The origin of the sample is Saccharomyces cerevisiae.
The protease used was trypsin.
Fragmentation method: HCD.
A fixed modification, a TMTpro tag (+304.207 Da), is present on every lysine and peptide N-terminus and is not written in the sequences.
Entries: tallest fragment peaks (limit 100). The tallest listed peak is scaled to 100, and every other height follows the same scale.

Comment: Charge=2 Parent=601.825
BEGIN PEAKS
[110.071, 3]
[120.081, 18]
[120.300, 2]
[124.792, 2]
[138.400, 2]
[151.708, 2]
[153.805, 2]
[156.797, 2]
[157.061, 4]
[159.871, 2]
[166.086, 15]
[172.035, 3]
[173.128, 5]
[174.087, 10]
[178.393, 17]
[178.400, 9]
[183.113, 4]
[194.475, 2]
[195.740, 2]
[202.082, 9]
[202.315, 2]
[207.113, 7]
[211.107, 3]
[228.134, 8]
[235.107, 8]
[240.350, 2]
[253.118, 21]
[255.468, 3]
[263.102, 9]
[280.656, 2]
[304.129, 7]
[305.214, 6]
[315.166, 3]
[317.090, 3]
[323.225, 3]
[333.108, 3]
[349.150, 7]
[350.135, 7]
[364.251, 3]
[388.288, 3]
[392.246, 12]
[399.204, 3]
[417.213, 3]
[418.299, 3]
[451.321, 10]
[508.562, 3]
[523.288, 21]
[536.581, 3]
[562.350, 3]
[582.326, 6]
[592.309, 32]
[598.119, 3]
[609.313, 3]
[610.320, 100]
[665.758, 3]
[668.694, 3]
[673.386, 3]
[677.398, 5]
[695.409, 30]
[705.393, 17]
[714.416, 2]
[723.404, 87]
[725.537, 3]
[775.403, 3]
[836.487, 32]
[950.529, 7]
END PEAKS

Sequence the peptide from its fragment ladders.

The 2+ precursor at m/z 601.825 corresponds to a neutral mass of 1201.635 Da.

From a start of one proton (1.007), the b ions read from the N-terminal end:
b1 392.246: +391.239 = S with the terminal +304.21
b2 523.288: +131.042 = M
b3 610.320: +87.032 = S
b4 723.404: +113.084 = L/I
b5 836.487: +113.083 = L/I
b6 950.529: +114.042 = N
Subtract the last b ion from the whole peptide (MH+, less water): 234.10 = a gap consistent with A + Y, or F + S, or H + P

Putting the steps together: SMSLLN{234.10}. This is not a full sequence. L stands for leucine or isoleucine, which have the same mass.

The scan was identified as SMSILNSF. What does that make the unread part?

SF weighs 234.100, for the gap of 234.10.
The peptide's calculated mass is 1201.634 Da.

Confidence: 0.99
Marked peaks: 166.09: y1+, 253.12: y2+, 392.25: b1+, 523.29: b2+, 610.32: b3+, 723.40: b4+, 836.49: b5+, 950.53: b6+, 235.11: y2-H2O+, 349.15: y3-H2O+, 350.14: y3-NH3+, 592.31: b3-H2O+, 705.39: b4-H2O+, 364.25: a1+, 582.33: a3+, 695.41: a4+, 174.09: int(NS-CO), 202.08: int(NS), 228.13: int(LN), 315.17: int(LNS), 120.08: imm F, 305.21: intact tag